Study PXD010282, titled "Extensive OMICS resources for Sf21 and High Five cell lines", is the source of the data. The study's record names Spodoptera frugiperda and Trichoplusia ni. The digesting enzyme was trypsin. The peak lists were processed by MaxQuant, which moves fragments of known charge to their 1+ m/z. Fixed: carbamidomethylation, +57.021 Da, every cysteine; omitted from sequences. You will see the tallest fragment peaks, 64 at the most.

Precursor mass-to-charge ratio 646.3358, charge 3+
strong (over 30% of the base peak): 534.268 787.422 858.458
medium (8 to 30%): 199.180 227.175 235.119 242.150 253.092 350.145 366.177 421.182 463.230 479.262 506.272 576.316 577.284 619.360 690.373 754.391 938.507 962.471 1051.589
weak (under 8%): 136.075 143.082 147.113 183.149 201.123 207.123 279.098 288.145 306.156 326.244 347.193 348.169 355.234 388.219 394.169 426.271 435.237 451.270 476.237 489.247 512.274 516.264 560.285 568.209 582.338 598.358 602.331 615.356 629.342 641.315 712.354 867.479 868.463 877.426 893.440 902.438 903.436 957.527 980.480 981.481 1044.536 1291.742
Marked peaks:
| m/z | ion |
|---|---|
| 147.113 | y1 |
| 347.193 | y3 |
| 476.237 | y4 |
| 577.284 | y5 |
| 690.373 | y6 |
| 787.422 | y7 |
| 858.458 | y8 |
| 957.527 | y9 |
| 479.262 | y9^2 |
| 227.175 | b2 |
| 326.244 | b3 |
| 615.356 | b6 |
| 893.440 | b8 |
| 980.480 | b9 |
| 962.471 | b9-H2O |
| 199.180 | a2 |
| 512.274 | int. PLTEA |
| 641.315 | int. PLTEAE |
| 136.075 | Y immonium |
| 981.481 | b9 M+1 |
Shortlist:
* ILVTGMYDSVAPLTEAEK [99%]
Elemental formula: C86H141N19O29S
Theoretical neutral mass: 1935.9863 Da
Precursor error: -0.4 ppm
Matched intensity: 40%
Bonds covered: 12 of 17
From protein: Cytosolic non-specific dipeptidase (LOC113492664, A0A7E5VCN0)
Location: 260-277
Protein's organism: Trichoplusia ni